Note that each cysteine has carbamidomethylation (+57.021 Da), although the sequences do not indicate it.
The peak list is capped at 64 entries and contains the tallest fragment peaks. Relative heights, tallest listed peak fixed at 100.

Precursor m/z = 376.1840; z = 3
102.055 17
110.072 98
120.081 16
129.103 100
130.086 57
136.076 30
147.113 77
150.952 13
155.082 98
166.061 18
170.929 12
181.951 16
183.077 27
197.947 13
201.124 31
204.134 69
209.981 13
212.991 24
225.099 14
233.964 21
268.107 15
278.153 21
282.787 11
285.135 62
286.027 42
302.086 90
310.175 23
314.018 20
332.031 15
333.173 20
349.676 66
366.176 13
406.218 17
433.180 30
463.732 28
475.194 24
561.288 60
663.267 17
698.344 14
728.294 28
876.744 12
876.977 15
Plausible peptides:
  EADIHDLEGK (50%)
  EADLHDLEGK (50%)
Mass alone cannot separate the I and L versions.
Neutral mass: 1125.530 Da
Fragment assignments under the best match: y1-H2O (129.103); immonium H (110.072); y1 (147.113); y2 (204.134); y6^2 (349.676); y5 (561.288); y1-NH3 (130.086); y8^2 (463.732); b2-H2O (183.077); y3 (333.173); a1 (102.055); y7^2 (406.218); b6-H2O (663.267); y6 (698.344); int DIH (366.176)

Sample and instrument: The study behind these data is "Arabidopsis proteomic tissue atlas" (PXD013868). Organism(s): Arabidopsis thaliana. Recorded for this sample: strain: Columbia-0; genotype: wild type. Proteolysis was carried out with trypsin. Data were collected with HCD fragmentation on Q Exactive HF.